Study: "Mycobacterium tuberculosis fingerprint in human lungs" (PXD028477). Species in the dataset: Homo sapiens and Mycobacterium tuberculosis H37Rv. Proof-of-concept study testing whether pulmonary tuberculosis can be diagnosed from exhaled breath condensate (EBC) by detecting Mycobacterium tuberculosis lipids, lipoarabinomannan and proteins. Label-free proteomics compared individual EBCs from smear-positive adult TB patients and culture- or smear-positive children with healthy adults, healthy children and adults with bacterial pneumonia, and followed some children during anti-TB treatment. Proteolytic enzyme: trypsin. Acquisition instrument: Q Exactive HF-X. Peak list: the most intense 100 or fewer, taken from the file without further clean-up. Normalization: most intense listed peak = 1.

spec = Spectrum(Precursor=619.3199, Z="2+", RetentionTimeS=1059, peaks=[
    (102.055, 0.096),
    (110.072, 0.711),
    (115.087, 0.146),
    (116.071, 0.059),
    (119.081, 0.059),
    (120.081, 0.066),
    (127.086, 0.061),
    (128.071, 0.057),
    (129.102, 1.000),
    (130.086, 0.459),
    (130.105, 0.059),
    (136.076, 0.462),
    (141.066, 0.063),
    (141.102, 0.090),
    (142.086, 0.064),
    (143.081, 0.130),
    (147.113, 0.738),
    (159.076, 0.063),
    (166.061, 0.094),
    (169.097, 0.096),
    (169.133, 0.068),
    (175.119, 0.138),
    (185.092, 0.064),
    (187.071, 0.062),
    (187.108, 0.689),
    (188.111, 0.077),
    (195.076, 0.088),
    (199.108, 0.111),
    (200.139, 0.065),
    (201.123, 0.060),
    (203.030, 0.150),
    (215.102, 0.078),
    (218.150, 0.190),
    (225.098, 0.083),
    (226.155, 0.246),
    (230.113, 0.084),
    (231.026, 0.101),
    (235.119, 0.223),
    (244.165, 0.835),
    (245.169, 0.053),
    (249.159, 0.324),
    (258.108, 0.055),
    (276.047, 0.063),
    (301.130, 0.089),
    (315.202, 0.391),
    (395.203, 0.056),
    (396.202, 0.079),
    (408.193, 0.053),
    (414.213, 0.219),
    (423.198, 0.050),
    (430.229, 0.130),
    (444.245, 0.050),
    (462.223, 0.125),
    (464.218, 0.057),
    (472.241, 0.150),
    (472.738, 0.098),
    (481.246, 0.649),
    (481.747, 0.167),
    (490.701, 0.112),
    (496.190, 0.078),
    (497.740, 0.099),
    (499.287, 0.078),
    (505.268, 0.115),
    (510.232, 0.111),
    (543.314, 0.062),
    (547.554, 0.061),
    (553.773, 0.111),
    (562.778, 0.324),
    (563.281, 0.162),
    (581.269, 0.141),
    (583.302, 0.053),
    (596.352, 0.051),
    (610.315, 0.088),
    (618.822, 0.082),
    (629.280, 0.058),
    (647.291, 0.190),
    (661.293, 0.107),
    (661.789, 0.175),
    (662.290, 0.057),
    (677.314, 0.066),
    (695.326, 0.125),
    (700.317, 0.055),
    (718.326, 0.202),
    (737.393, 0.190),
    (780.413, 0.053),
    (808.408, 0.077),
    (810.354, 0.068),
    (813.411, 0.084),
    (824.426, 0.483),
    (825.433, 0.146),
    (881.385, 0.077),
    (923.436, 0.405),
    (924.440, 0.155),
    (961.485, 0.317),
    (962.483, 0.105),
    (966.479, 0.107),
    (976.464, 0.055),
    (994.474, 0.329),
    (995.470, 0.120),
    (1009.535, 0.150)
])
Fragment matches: {"147.113": "y1", "244.165": "y2", "315.202": "y3", "430.229": "y4", "543.314": "y5", "737.393": "y6", "824.426": "y7", "961.485": "y8", "481.246": "y8^2", "562.778": "y9^2", "414.213": "b3", "695.326": "b5", "808.408": "b6", "923.436": "b7", "462.223": "b7^2", "994.474": "b8", "497.740": "b8^2", "129.102": "y1-18", "130.086": "y1-17", "226.155": "y2-18", "472.241": "y8-18^2", "553.773": "y9-18^2", "396.202": "b3-18", "677.314": "b5-18", "976.464": "b8-18", "249.159": "a2", "780.413": "a6", "966.479": "a8", "610.315": "precursor-18^2", "141.102": "internal AP-28", "159.076": "internal DA-28", "169.097": "internal AP", "187.071": "internal DA", "225.098": "internal HS", "301.130": "internal YH", "395.203": "internal SH[Carbamidomethyl]I", "423.198": "internal H[Carbamidomethyl]ID", "510.232": "internal SH[Carbamidomethyl]ID", "110.072": "Imm-H", "136.076": "Imm-Y", "130.105": "y1-18 13C", "245.169": "y2 13C", "472.738": "y8-18^2 13C", "481.747": "y8^2 13C", "563.281": "y9^2 13C", "825.433": "y7 13C", "924.440": "b7 13C", "962.483": "y8 13C", "995.470": "b8 13C"}
Likeliest peptide: IYHSH[Carbamidomethyl]IDAPK
Probability: 0.90
Alternative assignments: none in contention
Modified residues: carbamidomethylation on H5; Calculated mass: 1236.6251 Da; Precursor error: +0.1 ppm; Intensity explained: 68%; Backbone bonds with an ion: 9 of 9; Species: Homo sapiens; Observed mass: 1236.625 Da; Residues whose order the peaks leave open: none